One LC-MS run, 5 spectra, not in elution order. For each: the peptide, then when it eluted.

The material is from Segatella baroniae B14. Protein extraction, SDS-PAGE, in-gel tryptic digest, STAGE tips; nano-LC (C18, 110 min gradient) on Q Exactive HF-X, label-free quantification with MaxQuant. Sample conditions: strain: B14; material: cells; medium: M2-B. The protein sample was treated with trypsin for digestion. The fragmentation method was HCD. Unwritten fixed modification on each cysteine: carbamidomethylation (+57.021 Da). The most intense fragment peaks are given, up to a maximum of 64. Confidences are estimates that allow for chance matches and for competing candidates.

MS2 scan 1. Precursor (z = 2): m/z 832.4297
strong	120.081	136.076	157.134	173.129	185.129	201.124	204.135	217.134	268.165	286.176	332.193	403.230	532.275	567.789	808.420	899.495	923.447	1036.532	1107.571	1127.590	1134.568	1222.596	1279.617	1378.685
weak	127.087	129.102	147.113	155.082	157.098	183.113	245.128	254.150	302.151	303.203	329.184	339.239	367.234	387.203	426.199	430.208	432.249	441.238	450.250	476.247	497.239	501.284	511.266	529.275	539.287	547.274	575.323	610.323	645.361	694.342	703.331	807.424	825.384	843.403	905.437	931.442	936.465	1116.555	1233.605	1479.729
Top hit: IATVGDAIS[+27.9949]YIEANAK - high, 90%
Peak assignments: 129.10 y1-H2O+; 136.08 imm(Y); 147.11 y1+; 157.10 internal-VG; 157.13 a2+; 185.13 b2+; 201.12 y2-NH3+; 268.17 b3-H2O+; 286.18 b3+; 329.18 internal-ATVG; 332.19 y3+; 367.23 b4-H2O+; 403.23 y4+; 532.28 y5+; 539.29 b6-H2O+; 610.32 b7-H2O+; 645.36 y6+; 808.42 y7+; 905.44 y8-H2O+; 923.45 y8+; 1036.53 y9+; 1107.57 y10+; 1222.60 y11+; 1279.62 y12+; 1378.69 y13+; 1479.73 y14+
Eluted at 78.6 min

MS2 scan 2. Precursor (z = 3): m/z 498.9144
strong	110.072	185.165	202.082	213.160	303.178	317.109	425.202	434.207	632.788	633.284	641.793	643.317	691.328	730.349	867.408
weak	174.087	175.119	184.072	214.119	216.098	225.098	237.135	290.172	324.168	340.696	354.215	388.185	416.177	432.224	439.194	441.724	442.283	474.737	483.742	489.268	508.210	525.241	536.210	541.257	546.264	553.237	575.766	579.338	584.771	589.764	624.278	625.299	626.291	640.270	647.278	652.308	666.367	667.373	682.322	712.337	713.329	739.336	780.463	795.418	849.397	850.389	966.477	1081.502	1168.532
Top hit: IVNSDVHSPNEQR - very high, 99%
Peak assignments: 110.07 imm(H); 174.09 internal-NS-CO; 175.12 y1+; 184.07 internal-NS-H2O; 185.17 a2+; 202.08 internal-NS; 213.16 b2+; 214.12 internal-VN; 225.10 internal-HS; 237.14 internal-VH; 303.18 y2+; 317.11 internal-NSD; 324.17 internal-VHS; 416.18 internal-VNSD; 425.20 y7-H2O++; 432.22 y3+; 434.21 y7++; 439.19 internal-SDVH; 474.74 y8-H2O++; 483.74 y8++; 541.26 y9++; 546.26 y4+; 575.77 y10-H2O++; 584.77 y10++; 626.29 y5-NH3+; 632.79 y11-H2O++; 633.28 y11-NH3++; 641.79 y11++; 643.32 y5+; 682.32 y12-H2O++; 691.33 y12++; 712.34 y6-H2O+; 713.33 y6-NH3+; 730.35 y6+; 849.40 y7-H2O+; 850.39 y7-NH3+; 867.41 y7+; 966.48 y8+; 1081.50 y9+; 1168.53 y10+
Eluted at 29.1 min

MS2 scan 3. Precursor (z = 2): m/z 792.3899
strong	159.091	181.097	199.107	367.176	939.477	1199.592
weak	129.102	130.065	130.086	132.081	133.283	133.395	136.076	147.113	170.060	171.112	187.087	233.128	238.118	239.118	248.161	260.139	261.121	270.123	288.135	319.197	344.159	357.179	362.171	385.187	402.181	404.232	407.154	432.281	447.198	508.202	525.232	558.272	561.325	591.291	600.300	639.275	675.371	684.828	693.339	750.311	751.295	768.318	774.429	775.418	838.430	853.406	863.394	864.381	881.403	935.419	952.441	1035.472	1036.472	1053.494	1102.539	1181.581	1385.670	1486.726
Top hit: PTWPYTYNELATK - very high, 99%
Peak assignments: 129.10 y1-H2O+; 130.09 y1-NH3+; 136.08 imm(Y); 147.11 y1+; 159.09 imm(W); 171.11 a2+; 181.10 b2-H2O+; 199.11 b2+; 233.13 internal-PY-CO; 248.16 y2+; 260.14 internal-TW-CO; 261.12 internal-PY; 270.12 internal-TW-H2O; 288.14 internal-TW; 319.20 y3+; 344.16 internal-PYT-H2O; 357.18 internal-NEL; 362.17 internal-PYT; 367.18 b3-H2O+; 385.19 b3+; 407.15 internal-YNE; 432.28 y4+; 508.20 internal-TYNE; 525.23 internal-PYTY; 561.33 y5+; 591.29 y10-H2O++; 600.30 y10++; 639.28 internal-PYTYN; 675.37 y6+; 684.83 y11-NH3++; 693.34 y11++; 768.32 internal-PYTYNE; 838.43 y7+; 939.48 y8+; 1102.54 y9+; 1181.58 y10-H2O+; 1199.59 y10+; 1385.67 y11+; 1486.73 y12+
Eluted at 64.4 min

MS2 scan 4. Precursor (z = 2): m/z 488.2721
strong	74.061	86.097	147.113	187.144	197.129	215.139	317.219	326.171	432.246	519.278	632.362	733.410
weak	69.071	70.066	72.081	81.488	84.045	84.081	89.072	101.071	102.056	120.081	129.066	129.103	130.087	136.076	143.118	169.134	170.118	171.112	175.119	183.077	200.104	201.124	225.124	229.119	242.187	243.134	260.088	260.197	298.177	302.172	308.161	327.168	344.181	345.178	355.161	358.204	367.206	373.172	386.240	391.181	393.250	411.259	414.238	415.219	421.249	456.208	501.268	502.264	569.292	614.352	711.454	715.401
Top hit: EITLSN[+0.9840]GLK - very high, 99%
Peak assignments: 74.06 imm(T); 84.05 imm(E-H2O); 84.08 imm(K-NH3); 86.10 imm(L/I); 102.06 a1+; 129.10 y1-H2O+; 130.09 y1-NH3+; 143.12 internal-GL-CO; 147.11 y1+; 171.11 internal-GL; 201.12 internal-LS; 215.14 a2+; 225.12 b2-H2O+; 242.19 y2-H2O+; 243.13 b2+; 260.09 internal-SN[+0.9840]G; 260.20 y2+; 302.17 internal-TLS; 317.22 y3+; 326.17 b3-H2O+; 344.18 b3+; 358.20 y7-H2O++; 367.21 y7++; 373.17 internal-LSN[+0.9840]G; 414.24 y4-H2O+; 415.22 y4-NH3+; 432.25 y4+; 501.27 y5-H2O+; 519.28 y5+; 614.35 y6-H2O+; 632.36 y6+; 715.40 y7-H2O+; 733.41 y7+
Eluted at 51.0 min

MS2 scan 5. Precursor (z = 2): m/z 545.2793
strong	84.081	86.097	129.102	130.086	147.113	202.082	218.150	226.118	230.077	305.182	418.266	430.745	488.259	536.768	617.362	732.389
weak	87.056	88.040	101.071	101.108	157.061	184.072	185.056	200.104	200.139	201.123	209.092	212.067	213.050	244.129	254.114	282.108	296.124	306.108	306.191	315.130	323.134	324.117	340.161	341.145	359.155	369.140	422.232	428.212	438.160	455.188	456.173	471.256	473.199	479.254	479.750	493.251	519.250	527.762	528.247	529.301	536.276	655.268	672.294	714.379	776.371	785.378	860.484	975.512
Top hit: NDKDAQLSAK - very high, 99%
Peak assignments: 84.08 imm(K-NH3); 86.10 imm(L/I); 87.06 a1+; 88.04 imm(D); 101.07 imm(Q); 101.11 imm(K); 129.10 y1-H2O+; 130.09 y1-NH3+; 147.11 y1+; 200.10 internal-AQ; 200.14 y2-H2O+; 201.12 y2-NH3+; 202.08 a2+; 212.07 b2-H2O+; 213.05 b2-NH3+; 218.15 y2+; 230.08 b2+; 244.13 internal-DK; 305.18 y3+; 315.13 internal-DAQ; 340.16 b3-H2O+; 341.15 b3-NH3+; 359.16 internal-DKD; 418.27 y4+; 422.23 y8-NH3++; 428.21 internal-DAQL; 430.75 y8++; 455.19 b4-H2O+; 456.17 b4-NH3+; 473.20 b4+; 479.25 y9-H2O++; 479.75 y9-NH3++; 488.26 y9++; 529.30 y5-NH3+; 536.28 prec-H2O++; 536.77 prec-NH3++; 617.36 y6+; 655.27 b6-NH3+; 672.29 b6+; 714.38 y7-H2O+; 732.39 y7+; 785.38 b7+; 860.48 y8+; 975.51 y9+
Eluted at 32.2 min